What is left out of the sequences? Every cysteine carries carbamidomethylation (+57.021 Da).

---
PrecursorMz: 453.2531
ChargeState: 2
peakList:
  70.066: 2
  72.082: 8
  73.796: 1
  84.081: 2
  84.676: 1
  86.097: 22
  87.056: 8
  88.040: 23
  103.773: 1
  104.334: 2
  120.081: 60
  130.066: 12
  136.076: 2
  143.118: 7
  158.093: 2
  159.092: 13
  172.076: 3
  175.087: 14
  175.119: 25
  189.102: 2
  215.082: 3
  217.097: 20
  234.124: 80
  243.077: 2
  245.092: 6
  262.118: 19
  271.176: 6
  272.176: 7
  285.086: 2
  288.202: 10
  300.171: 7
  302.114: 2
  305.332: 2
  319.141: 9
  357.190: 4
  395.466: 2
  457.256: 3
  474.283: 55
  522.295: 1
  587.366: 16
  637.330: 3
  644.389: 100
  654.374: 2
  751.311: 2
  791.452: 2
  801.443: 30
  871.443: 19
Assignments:
y1+	175.119
y2+	288.202
y3+	474.283
y4+	587.366
y5+	644.389
y6+	791.452
b2+	262.118
b3+	319.141
y1-NH3+	158.093
y2-NH3+	271.176
y3-NH3+	457.256
b2-NH3+	245.092
b3-NH3+	302.114
a1+	87.056
a2+	234.124
internal-IW-CO	272.176
internal-IW	300.171
internal-GIW	357.190
imm(L/I)	86.097
imm(F)	120.081
imm(W)	159.092
Possible sequences:
#1 NFGIWIR (confidence 0.99)
Modifications: none
Molecular formula: C44H64N12O9
Theoretical neutral mass: 904.4919 Da
Matched intensity: 73%
Backbone bonds with an ion: 6 of 6
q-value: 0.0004
Neutral mass: 904.492 Da

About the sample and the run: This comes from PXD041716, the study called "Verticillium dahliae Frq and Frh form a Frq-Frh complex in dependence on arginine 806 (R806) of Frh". The sample derives from Verticillium dahliae JR2. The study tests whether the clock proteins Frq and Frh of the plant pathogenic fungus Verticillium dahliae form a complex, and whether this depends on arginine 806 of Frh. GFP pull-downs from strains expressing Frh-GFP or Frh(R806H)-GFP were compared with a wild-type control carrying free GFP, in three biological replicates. Digestion: trypsin. Recorded on Q Exactive HF. Fragment m/z values are singly charged equivalents where a charge could be assigned, and as recorded otherwise.